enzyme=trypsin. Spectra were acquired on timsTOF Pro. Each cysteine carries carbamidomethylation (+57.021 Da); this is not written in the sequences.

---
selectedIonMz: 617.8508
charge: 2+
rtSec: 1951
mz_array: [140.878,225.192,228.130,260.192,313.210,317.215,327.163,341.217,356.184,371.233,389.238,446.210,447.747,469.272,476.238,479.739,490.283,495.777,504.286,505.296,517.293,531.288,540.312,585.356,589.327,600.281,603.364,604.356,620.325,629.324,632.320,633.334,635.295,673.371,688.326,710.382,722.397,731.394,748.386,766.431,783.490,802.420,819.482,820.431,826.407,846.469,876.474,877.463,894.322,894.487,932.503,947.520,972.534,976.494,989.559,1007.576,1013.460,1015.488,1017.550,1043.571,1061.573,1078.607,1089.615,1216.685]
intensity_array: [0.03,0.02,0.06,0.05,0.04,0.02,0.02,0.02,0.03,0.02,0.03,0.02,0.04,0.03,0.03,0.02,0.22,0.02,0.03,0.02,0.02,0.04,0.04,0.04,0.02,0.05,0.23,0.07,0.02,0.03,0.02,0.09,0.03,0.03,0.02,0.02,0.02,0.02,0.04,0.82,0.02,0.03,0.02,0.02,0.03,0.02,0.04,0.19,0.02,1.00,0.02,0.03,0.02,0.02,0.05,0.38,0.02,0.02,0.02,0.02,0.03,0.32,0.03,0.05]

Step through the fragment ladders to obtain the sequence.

The precursor has m/z 617.8508 and charge 2+, which gives a neutral mass of 1233.687 Da.

From a start of water plus a proton (19.018), the y ions read from the C-terminal end:
y2 260.192: +241.174 = maybe K + L/I; order not shown
y3 389.238: +129.046 = E
y4 490.283: +101.045 = T
y5 603.364: +113.081 = L/I
y6 766.431: +163.067 = Y
y7 894.487: +128.056 = Q
y8 1007.576: +113.089 = L/I
y9 1078.607: +71.031 = A
Difference between MH+ and the last y ion: 156.09 = maybe R, or G + V; order not shown

Series: b; read from: N-terminus; start: a proton (1.007):
b ion 228.130: +227.123 = maybe A + R, or L/I + N, or Q + V; order not shown
b ion 341.217: +113.087 = L/I
b ion 469.272: +128.055 = Q
b ion 846.469: +377.197 = residues not identified by this step
Gap between the last b ion and the whole peptide (MH+, less water): 370.21 = residues not identified by this step

Result: {156.09}ALQYLTE{241.174}, incomplete where a mass is shown. Leu and Ile weigh the same, so both are written L.

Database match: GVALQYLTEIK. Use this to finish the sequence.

156.09 Da is GV, whose residues add up to 156.090.
241.174 Da is IK, whose residues add up to 241.179.
Peptide mass: 1233.697 Da (calculated).

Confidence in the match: 99%
Labelled peaks: 260.192 is y2 +IK | 389.238 is y3 +E | 490.283 is y4 +T | 603.364 is y5 +L | 766.431 is y6 +Y | 894.487 is y7 +Q | 447.747 is y7++ | 1007.576 is y8 +L | 504.286 is y8++ | 1078.607 is y9 +A | 228.130 is b3 +GVA | 341.217 is b4 +L | 469.272 is b5 +Q | 846.469 is b8 +YLT | 371.233 is y3-H2O | 585.356 is y5-H2O | 876.474 is y7-H2O | 877.463 is y7-NH3 | 989.559 is y8-H2O | 495.777 is y8-NH3++ | 1061.573 is y9-NH3 | 531.288 is y9-NH3++